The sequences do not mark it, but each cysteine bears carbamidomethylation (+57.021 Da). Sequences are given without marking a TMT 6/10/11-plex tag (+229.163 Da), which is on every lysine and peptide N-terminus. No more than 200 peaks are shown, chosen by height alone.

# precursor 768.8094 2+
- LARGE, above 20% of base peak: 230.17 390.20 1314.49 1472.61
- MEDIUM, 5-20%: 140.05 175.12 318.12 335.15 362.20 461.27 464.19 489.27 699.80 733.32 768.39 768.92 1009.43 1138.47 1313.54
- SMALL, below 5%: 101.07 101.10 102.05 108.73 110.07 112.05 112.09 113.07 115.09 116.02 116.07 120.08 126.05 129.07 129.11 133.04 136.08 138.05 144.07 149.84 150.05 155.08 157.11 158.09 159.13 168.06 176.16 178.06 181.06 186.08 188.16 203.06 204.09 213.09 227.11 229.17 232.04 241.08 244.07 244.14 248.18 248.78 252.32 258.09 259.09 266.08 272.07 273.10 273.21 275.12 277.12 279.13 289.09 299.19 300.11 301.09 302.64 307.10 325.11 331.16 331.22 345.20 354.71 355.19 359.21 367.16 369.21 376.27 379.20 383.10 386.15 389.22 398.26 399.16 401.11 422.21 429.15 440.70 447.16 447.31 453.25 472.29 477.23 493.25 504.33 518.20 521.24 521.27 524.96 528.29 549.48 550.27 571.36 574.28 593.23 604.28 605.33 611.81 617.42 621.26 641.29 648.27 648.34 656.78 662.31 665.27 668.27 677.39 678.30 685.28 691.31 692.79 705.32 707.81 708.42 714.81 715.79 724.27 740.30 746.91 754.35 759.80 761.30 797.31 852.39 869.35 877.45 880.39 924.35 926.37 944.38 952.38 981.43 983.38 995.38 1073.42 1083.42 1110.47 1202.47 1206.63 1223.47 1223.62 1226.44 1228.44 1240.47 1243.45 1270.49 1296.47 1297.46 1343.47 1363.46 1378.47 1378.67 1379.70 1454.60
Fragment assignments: 390.20 b1 | 230.17 whole tag | 335.15 y2 | 175.12 y1 | 1009.43 b6-CH4SO | 362.20 a1 | 1138.47 b7-CH4SO | 733.32 b4-CH4SO | 318.12 y2-NH3 | 464.19 y3 | 880.39 b5-CH4SO | 740.30 y5 | 158.09 y1-NH3 | 521.24 b2 | 1083.42 y8-CH4SO | 952.38 y7-CH4SO | 120.08 immonium F | 133.04 immonium C(cam) | 102.05 immonium E | 604.28 b3-CH4SO | 112.09 immonium R-NH3 | 869.35 y6 | 797.31 b4 | 447.16 y3-NH3 | 493.25 a2 | 1073.42 b6 | 593.23 y4 | 759.80 precursor-H2O²⁺ | 157.11 y1-H2O | 668.27 b3 | 944.38 b5 | 926.37 b5-H2O | 1202.47 b7 | 129.11 immonium R
Top hit: CMM(+15.99)EFEECR (0.98)
Mods: oxidation on M3 | Calculated monoisotopic mass: 1535.6080 Da | Error: -2.4 ppm | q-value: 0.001 | Species: Nematostella vectensis | Neutral mass: 1535.604 Da | Order not fixed by the main ion series: none

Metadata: The sample originates from Nematostella vectensis. The sample was digested using trypsin. Data were collected on Q Exactive.